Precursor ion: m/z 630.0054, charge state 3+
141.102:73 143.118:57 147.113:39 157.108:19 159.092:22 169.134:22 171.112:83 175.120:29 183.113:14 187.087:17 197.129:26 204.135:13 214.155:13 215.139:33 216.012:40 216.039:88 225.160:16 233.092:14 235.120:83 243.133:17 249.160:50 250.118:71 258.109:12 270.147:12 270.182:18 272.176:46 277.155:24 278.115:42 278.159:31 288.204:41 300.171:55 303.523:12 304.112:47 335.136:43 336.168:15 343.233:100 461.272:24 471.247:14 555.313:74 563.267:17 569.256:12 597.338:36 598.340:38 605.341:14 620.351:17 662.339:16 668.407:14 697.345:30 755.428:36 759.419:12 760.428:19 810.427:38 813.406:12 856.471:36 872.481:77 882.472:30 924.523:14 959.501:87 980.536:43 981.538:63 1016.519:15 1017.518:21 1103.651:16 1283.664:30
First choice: VAVPHTPGLC[+57.0215]TSLPDPVK (high, 99%)
Modifications: carbamidomethylation on C10 | Formula: C84H138N22O25S | Calculated mass: 1886.9924 Da | Mass error: +1.0 ppm | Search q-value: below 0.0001 | Protein: Endosome-lysosome associated apoptosis and autophagy regulator 1 (ELAPOR1, A0AAA9SZ40) | Location: 70-87 | Residues whose order the peaks leave open: V1-A2, P4-T6, P7-G8, P14-D15, P16-V17
Peak identities:
m/z 147.113: y(1)
m/z 343.233: y(3)
m/z 555.313: y(5)
m/z 278.159: y(5)++
m/z 668.407: y(6)
m/z 755.428: y(7)
m/z 856.471: y(8)
m/z 1016.519: y(9)
m/z 1283.664: y(12)
m/z 171.112: b(2)
m/z 270.182: b(3)
m/z 605.341: b(6)
m/z 759.419: b(8)
m/z 143.118: a(2)
m/z 336.168: int. PHT
Further peaks fit a co-eluting peptide: NYGLLSC[+57.0215]FRK, 2+, precursor 629.32. Ions: b(2) 278.115, b(3) 335.136, y(5) 697.345, y(6) 810.427, y(8) 980.536

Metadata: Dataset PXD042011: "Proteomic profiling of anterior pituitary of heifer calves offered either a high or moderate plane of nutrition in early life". Sample origin: Bos taurus. Experimental condition: material: anterior pituitary; time: 21 weeks of age. The proteins had been digested by trypsin. The instrument in this experiment was Q Exactive HF; ions were fragmented by HCD.